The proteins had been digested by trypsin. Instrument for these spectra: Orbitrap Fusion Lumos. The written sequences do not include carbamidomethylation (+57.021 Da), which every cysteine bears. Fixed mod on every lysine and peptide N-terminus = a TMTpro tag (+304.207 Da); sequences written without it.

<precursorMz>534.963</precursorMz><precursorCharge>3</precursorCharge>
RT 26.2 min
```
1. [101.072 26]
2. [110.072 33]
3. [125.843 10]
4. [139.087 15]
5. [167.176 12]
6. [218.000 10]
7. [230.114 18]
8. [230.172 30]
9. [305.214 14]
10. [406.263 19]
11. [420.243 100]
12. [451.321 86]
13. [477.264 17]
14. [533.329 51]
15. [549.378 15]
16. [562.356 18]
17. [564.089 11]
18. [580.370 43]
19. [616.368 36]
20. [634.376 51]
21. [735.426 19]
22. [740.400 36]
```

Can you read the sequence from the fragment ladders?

The precursor, m/z 534.963 with charge state 3+, has neutral mass 1601.867 Da.

y ions, from the C-terminus, starting at water plus a proton (19.018):
y1 451.321: +432.303 = K(+304.21)
y2 580.370: +129.049 = E
y3 740.400: +160.030 = C(+57.02)
Spacing between the final y ion and MH+: 862.47 = unidentified residues

b ladder from the N-terminus, baseline proton = 1.007:
b1 420.243: +419.236 = D with the terminal +304.21
b2 533.329: +113.086 = L/I
b3 634.376: +101.047 = T
b4 735.426: +101.050 = T

The complement of y 740.400 lies 128.06 from b 735.426: Q

The matching peptide is DLTTQCEK; 1601.858 Da is its calculated mass. The ladders do not distinguish L from I.

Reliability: confident, 99%
What each peak is:
- 451.321: y1
- 580.370: y2
- 740.400: y3
- 420.243: b1
- 533.329: b2
- 634.376: b3
- 735.426: b4
- 562.356: y2-H2O
- 616.368: b3-H2O
- 230.114: TQ internal
- 101.072: imm Q
- 305.214: tag ion